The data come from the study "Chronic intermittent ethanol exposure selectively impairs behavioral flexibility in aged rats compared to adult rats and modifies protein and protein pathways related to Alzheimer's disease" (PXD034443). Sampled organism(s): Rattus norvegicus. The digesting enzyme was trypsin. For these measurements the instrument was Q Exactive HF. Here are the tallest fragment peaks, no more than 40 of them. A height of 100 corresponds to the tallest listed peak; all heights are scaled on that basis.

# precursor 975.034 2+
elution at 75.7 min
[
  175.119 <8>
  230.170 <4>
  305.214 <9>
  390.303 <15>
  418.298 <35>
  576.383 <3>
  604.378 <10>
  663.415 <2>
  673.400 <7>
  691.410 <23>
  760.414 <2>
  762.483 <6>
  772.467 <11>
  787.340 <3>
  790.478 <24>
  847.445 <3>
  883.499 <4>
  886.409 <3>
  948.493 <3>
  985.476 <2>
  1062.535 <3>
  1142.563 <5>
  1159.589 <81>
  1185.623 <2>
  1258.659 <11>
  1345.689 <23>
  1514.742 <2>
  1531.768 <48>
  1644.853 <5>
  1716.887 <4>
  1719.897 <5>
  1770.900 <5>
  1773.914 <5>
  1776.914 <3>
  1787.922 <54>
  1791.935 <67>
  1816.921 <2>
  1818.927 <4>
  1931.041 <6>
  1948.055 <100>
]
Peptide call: [+304.2071]-IWSVPNTSC[+57.0215]VQVVR - almost certain
Chemical formula: C80[13C]7H142N22[15N]2O24S
Calculated monoisotopic mass: 1948.0525 Da
Intensity explained: 55%
Source protein: Pre-mRNA-processing factor 19 (Prpf19, Q9JMJ4)
Protein's organism: Rattus norvegicus
Residues whose order the peaks leave open: C9-V13
Peak identities: 175.12 is y1, 305.21 is intact tag, 390.30 is a1, 418.30 is b1, 576.38 is a2, 604.38 is b2, 663.42 is a3, 673.40 is b3-H2O, 691.41 is b3, 760.41 is y6, 762.48 is a4, 772.47 is b4-H2O, 790.48 is b4, 847.45 is y7, 948.49 is y8, 1062.54 is y9, 1142.56 is y10-NH3, 1159.59 is y10, 1258.66 is y11, 1345.69 is y12, 1514.74 is y13-NH3, 1531.77 is y13